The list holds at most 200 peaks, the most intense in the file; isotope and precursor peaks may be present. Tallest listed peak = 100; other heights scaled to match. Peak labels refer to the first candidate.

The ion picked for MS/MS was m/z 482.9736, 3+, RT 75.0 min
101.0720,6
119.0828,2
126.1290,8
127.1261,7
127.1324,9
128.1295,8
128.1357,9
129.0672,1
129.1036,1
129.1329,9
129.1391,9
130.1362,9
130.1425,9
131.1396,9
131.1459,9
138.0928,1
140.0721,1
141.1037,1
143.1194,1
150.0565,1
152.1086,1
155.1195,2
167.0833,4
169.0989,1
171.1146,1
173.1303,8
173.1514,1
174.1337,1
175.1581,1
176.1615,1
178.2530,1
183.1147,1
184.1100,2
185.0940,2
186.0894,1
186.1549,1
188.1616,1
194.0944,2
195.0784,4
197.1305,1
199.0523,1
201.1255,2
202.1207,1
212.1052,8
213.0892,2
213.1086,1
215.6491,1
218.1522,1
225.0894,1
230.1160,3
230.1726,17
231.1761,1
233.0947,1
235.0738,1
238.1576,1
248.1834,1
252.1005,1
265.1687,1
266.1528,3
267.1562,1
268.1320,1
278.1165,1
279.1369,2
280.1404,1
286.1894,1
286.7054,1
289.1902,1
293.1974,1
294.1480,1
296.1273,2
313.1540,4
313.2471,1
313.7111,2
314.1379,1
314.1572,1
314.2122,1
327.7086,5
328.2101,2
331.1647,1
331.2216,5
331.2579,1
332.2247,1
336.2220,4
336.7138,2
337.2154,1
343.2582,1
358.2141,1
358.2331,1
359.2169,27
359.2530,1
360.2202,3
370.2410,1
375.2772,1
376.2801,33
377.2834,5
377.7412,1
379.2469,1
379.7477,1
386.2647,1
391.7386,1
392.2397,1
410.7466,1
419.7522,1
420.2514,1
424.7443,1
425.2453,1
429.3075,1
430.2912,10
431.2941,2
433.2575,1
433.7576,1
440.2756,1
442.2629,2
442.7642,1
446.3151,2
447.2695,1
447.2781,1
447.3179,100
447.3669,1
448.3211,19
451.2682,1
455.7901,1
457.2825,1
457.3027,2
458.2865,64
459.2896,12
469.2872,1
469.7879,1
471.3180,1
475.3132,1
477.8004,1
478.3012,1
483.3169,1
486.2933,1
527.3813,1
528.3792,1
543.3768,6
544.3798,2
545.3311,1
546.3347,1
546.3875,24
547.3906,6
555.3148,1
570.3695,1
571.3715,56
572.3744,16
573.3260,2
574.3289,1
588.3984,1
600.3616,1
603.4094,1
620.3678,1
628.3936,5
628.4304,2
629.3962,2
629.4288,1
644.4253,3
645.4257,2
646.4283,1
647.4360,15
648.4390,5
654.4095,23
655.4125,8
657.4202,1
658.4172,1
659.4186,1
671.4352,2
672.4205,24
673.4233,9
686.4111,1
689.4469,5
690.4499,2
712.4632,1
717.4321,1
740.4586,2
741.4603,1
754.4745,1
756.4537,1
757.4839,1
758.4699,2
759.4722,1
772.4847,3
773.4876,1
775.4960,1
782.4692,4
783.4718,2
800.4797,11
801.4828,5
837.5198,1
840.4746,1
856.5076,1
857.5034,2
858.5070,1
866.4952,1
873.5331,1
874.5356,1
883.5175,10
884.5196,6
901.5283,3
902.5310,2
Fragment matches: 376.2801: y1, 447.3179: y2, 546.3875: y3, 647.4360: y4, 775.4960: y5, 359.2169: b1, 458.2865: b2, 571.3715: b3, 672.4205: b4, 800.4797: b5, 901.5283: b6, 359.2530: y1-17, 429.3075: y2-18, 215.6491: y2-17(2+), 528.3792: y3-18, 629.4288: y4-18, 757.4839: y5-18, 758.4699: y5-17, 379.2469: y5-18(2+), 440.2756: b2-18, 654.4095: b4-18, 782.4692: b5-18, 883.5175: b6-18, 331.2216: a1, 430.2912: a2, 543.3768: a3, 644.4253: a4, 772.4847: a5, 873.5331: a6, 143.1194: internal VA-28, 171.1146: internal VA, 173.1303: internal TV-28, 183.1147: internal TV-18, 201.1255: internal TV, 202.1207: internal TQ-28, 212.1052: internal TQ-18, 230.1160: internal TQ, 313.1540: internal TQT-18, 314.2122: internal VLT, 331.1647: internal TQT, 101.0720: imm Q, 230.1726: tag ion, 126.1290: tag reporter, 127.1261: tag reporter, 127.1324: tag reporter, 128.1295: tag reporter, 128.1357: tag reporter, 129.1329: tag reporter, 129.1391: tag reporter, 130.1362: tag reporter, 130.1425: tag reporter, 131.1396: tag reporter, 131.1459: tag reporter, 174.1337: internal TV-28 13C, 213.1086: internal TQ-18 13C, 231.1761: tag ion 13C, 332.2247: a1 13C, 360.2202: b1 13C, 377.2834: y1 13C, 379.7477: y5-18(2+) 13C, 431.2941: a2 13C, 448.3211: y2 13C, 459.2896: b2 13C, 544.3798: a3 13C, 547.3906: y3 13C, 572.3744: b3 13C, 645.4257: a4 13C, 646.4283: a4 13C2, 648.4390: y4 13C, 655.4125: b4-18 13C, 673.4233: b4 13C, 759.4722: y5-17 13C, 773.4876: a5 13C, 783.4718: b5-18 13C, 801.4828: b5 13C, 874.5356: a6 13C, 884.5196: b6-18 13C, 902.5310: b6 13C
First choice: [+229.1629]-EVLTQTVAK[+229.1629] (confident)
Error: +9.0 ppm | Bond coverage: 8 of 8 | Protein match: Ribonuclease Y (rny, Q24W62) | Location: 135-143

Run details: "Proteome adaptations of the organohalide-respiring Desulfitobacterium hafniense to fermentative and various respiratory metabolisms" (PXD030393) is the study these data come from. The specimen is from Desulfitobacterium hafniense DCB-2. Digest: trypsin. Spectra were recorded on Orbitrap Fusion Lumos using HCD fragmentation.